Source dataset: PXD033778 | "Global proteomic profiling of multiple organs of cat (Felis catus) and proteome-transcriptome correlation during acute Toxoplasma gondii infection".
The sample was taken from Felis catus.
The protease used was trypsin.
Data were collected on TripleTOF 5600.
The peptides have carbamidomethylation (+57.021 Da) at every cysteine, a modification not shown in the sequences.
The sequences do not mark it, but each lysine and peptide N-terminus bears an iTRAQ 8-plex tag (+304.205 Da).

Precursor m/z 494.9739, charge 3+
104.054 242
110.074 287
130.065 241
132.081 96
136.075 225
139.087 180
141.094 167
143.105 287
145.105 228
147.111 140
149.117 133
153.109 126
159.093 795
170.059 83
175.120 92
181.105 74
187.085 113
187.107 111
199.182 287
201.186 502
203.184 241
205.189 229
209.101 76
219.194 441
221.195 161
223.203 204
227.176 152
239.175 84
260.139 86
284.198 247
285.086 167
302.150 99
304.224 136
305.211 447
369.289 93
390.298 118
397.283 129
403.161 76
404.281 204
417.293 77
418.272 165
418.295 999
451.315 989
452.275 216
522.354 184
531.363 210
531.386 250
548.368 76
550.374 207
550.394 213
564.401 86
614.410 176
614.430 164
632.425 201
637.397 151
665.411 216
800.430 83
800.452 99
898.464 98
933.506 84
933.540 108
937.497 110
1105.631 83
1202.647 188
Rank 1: LLTWDVK
ID confidence: firm, 99%
Other possibilities: nothing close
PTMs: only the fixed ones
Monoisotopic mass: 1481.9067 Da
Error: -4.6 ppm
Bonds covered: 6 of 6
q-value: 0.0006
From protein: Haloacid dehalogenase-like hydrolase domain-containing protein 3 (HDHD3, A0ABI7XXH0)
Position in protein: 9-15
Observed mass: 1481.900 Da
Residues whose order the peaks leave open: none
Ion assignments: 159.09 -> imm. W, 305.21 -> tag ion, 390.30 -> a1, 403.16 -> internal TWD, 418.30 -> b1, 451.32 -> y1, 531.39 -> b2, 614.41 -> b3-H2O, 632.43 -> b3, 665.41 -> y3, 933.54 -> b5